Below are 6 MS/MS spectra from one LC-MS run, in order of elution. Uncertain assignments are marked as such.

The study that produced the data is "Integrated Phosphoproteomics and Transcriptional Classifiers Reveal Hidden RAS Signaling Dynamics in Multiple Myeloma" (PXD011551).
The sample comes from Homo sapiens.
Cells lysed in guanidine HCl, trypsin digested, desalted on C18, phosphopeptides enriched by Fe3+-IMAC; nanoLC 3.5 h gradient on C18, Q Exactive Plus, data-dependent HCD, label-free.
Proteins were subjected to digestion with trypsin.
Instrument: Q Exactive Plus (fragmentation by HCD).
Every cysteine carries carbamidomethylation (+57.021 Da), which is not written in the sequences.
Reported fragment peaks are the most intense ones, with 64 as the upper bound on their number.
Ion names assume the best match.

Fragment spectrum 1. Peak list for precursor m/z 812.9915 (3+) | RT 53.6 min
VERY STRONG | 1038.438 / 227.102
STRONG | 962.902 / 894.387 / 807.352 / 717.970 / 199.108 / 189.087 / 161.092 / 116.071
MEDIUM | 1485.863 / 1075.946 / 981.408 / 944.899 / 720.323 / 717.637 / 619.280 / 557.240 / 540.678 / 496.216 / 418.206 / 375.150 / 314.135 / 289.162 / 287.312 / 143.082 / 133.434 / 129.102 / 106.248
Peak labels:
- y3 +GGR, 289.162
- y4 +E, 418.206
- y6 +SN, 619.280
- y7 +T, 720.323
- y8 +S, 807.352
- y9 +S, 894.387
- y10 +S, 981.408
- y11 +G, 1038.438
- b2 +ST, 189.087
- y20-H3PO4++, 962.902
- y22-H3PO4++, 1075.946
- a2, 161.092
- int(TP), 199.108
- int(PE), 227.102
- int(PES), 314.135
Likeliest peptide: STPESGDSDKES[+79.9663]VGSSSTSNEGGR
ID confidence: 0.30
Alternative assignments: STPESGDS[+79.9663]DKESVGSSSTSNEGGR 0.30; STPES[+79.9663]GDSDKESVGSSSTSNEGGR 0.25
Observed mass: 2435.953 Da

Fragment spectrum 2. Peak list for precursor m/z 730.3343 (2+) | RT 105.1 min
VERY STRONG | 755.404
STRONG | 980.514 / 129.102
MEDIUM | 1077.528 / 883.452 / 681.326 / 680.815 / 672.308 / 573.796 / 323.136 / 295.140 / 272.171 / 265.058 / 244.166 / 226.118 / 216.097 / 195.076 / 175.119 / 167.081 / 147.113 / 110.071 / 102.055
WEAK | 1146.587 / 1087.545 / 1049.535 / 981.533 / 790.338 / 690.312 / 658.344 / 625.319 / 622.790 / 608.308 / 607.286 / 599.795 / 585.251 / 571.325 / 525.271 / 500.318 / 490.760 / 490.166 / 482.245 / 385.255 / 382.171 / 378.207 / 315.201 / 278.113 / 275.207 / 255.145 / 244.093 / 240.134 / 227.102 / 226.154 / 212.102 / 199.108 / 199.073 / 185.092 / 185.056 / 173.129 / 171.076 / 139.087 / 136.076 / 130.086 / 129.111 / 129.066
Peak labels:
- y1 +R, 175.119
- y2 +P, 272.171
- y3 +L, 385.255
- y5 +GE, 571.325
- y6 +S, 658.344
- y7 +P, 755.404
- y7++, 378.207
- y8 +Q, 883.452
- y9 +P, 980.514
- y9++, 490.760
- y11++ +PS[+79.9663], 622.790
- b2 +AG, 129.066
- b3 +S, 216.097
- y2-NH3, 255.145
- y9-NH3++, 482.245
- y10-H3PO4, 1049.535
- y10-H3PO4++, 525.271
- y11-H3PO4, 1146.587
- y11-H3PO4++, 573.796
- b4-H2O, 295.140
- b5-H3PO4, 382.171
- b7-H3PO4, 607.286
- int(PS[+79.9663]PQ), 490.166
- immonium E, 102.055
Likeliest peptide: AGSPS[+79.9663]PQPSGELPR
ID confidence: 0.99
Calculated monoisotopic mass: 1458.6504 Da; Observed mass: 1458.654 Da

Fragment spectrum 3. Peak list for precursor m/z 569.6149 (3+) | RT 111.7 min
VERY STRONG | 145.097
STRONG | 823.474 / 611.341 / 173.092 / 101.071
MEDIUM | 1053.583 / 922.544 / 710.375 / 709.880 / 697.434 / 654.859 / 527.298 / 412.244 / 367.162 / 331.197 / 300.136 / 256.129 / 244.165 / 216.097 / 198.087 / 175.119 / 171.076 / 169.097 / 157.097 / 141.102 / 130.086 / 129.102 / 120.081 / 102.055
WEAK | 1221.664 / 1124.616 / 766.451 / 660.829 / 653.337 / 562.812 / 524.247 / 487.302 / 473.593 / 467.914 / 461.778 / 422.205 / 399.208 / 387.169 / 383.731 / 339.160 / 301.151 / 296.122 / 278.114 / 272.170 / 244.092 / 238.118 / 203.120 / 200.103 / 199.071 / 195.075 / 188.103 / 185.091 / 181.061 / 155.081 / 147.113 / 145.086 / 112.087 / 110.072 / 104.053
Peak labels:
- y1 +K, 147.113
- y2 +P, 244.165
- y3 +S, 331.197
- y4 +R, 487.302
- y6 +PI, 697.434
- b2 +TA, 173.092
- b3 +Q, 301.151
- y1-H2O, 129.102
- y1-NH3, 130.086
- y3-H2O++, 157.097
- y7-H3PO4, 766.451
- y7-H3PO4++, 383.731
- y8-H3PO4, 823.474
- y8-H3PO4++, 412.244
- y9-H3PO4, 922.544
- y9-H3PO4++, 461.778
- y10-H3PO4, 1053.583
- y10-H3PO4++, 527.298
- y11-H3PO4, 1124.616
- y11-H3PO4++, 562.812
- y12-H3PO4, 1221.664
- y12-H3PO4++, 611.341
- y13-H3PO4++, 654.859
- b2-H2O, 155.081
- a2, 145.097
- int(PA-CO), 141.102
- int(PA), 169.097
- int(SP), 185.091
- int(QS-CO), 188.103
- int(QS-H2O), 198.087
- int(AQ), 200.103
- int(QS), 216.097
- int(SPA-H2O), 238.118
- int(SPA), 256.129
- int(PAM), 300.136
- int(SPAM), 387.169
- int(PAMV), 399.208
- immonium Q, 101.071
- immonium M, 104.053
- immonium R-NH3, 112.087
Likeliest peptide: TAQSPAMVGS[+79.9663]PIRSPK
ID confidence: 0.99
Calculated monoisotopic mass: 1705.8223 Da; Observed mass: 1705.823 Da

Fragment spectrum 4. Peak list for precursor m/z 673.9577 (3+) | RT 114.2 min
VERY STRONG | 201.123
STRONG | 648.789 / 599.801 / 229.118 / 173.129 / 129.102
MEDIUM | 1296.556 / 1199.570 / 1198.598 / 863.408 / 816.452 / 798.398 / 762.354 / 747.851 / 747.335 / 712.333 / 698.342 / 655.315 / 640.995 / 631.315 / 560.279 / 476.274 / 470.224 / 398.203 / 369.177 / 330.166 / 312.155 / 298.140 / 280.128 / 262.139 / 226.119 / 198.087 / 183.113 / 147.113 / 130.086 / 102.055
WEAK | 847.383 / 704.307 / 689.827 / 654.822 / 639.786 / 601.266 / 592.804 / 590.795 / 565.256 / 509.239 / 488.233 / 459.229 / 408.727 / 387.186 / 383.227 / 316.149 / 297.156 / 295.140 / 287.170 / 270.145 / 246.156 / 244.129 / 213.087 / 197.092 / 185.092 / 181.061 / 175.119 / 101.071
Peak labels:
- y1 +K, 147.113
- y2 +D, 262.139
- y4 +TI, 476.274
- y7 +PKD, 816.452
- y7++, 408.727
- y11++, 648.789
- b2 +VE, 229.118
- b3 +T, 330.166
- y1-H2O, 129.102
- y1-NH3, 130.086
- y2-H2O, 244.129
- y11-H3PO4, 1198.598
- y11-H3PO4++, 599.801
- y11-H2O++, 639.786
- y12-NH3++, 704.307
- y13-H3PO4++, 747.335
- y15-H3PO4++, 847.383
- b3-H2O, 312.155
- a2, 201.123
- int(PS), 185.092
- int(QP), 226.119
- immonium Q, 101.071
- immonium E, 102.055
Likeliest peptide: VETVS[+79.9663]QPSES[+79.9663]PKDTIDK
ID confidence: 0.85
Alternative assignments: VETVS[+79.9663]QPS[+79.9663]ESPKDTIDK 0.15
Calculated monoisotopic mass: 2018.8487 Da; Observed mass: 2018.851 Da

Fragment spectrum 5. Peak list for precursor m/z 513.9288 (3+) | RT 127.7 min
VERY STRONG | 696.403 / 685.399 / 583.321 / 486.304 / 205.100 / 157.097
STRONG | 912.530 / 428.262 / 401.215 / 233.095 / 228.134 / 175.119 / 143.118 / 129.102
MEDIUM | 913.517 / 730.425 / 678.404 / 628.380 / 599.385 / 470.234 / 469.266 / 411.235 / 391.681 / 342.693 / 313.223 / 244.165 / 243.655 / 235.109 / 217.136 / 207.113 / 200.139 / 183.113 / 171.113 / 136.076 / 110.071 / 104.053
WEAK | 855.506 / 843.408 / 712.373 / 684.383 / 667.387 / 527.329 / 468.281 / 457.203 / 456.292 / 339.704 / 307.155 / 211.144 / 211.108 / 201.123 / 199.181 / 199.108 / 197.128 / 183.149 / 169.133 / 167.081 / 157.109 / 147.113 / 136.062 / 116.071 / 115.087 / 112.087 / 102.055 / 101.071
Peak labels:
- y1 +R, 175.119
- y4 +PTL, 486.304
- y4++, 243.655
- y5 +L, 599.385
- y6 +M, 730.425
- y1-H2O, 157.109
- b4-NH3, 470.234
- b6-H3PO4++, 307.155
- b7-H3PO4, 712.373
- b8-H3PO4, 843.408
- immonium M, 104.053
- immonium R-NH3, 112.087
Likeliest peptide: RKSDS[+79.9663]GVMLPTLR
ID confidence: 0.65
Alternative assignments: RKS[+79.9663]DSGVMLPTLR 0.25
Observed mass: 1538.765 Da

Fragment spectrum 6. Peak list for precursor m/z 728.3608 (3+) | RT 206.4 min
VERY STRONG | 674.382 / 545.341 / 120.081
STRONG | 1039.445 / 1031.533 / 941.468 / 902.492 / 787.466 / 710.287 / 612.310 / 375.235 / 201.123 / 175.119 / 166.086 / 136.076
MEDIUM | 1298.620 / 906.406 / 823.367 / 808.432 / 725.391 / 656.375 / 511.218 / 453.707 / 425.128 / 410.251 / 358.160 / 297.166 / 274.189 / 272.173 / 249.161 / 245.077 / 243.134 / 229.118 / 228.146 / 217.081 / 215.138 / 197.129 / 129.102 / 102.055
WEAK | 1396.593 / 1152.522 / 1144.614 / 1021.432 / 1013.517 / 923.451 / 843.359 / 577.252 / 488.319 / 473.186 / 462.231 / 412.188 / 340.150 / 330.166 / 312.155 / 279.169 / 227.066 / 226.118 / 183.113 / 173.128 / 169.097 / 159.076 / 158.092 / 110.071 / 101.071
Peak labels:
- y1 +R, 175.119
- y2 +V, 274.189
- y3 +T, 375.235
- y4 +L, 488.319
- y5 +G, 545.341
- y6 +E, 674.382
- y7 +I, 787.466
- y8 +D, 902.492
- y9 +E, 1031.533
- y10 +L, 1144.614
- b2 +RA, 228.146
- b6, 710.287
- b7 +L, 823.367
- b7++, 412.188
- b9 +TD, 1039.445
- b10 +L, 1152.522
- b12 +ED, 1396.593
- y1-NH3, 158.092
- y6-H2O, 656.375
- y9-H2O, 1013.517
- b3-H3PO4, 297.166
- b4-H3PO4, 410.251
- b5-H2O, 577.252
- b6-H3PO4, 612.310
- b7-H3PO4, 725.391
- b8-H2O, 906.406
- b8-H2O++, 453.707
- b9-H3PO4, 941.468
- b9-H2O, 1021.432
- b9-H2O++, 511.218
- b12-H3PO4, 1298.620
- int(LS-CO), 173.128
- int(LS-H2O), 183.113
- int(LT-H2O), 197.129
- int(LS), 201.123
- int(LT), 215.138
- int(TD), 217.081
- int(ED-H2O), 227.066
- int(DL), 229.118
- int(LE), 243.134
- int(ED), 245.077
- int(DLT-H2O), 312.155
- int(DLT), 330.166
- int(DLE-H2O), 340.150
- int(DLE), 358.160
- int(DLED), 473.186
- immonium E, 102.055
Likeliest peptide: RAS[+79.9663]LSDLTDLEDIEGLTVR
ID confidence: 0.98
Calculated monoisotopic mass: 2182.0519 Da; Observed mass: 2182.061 Da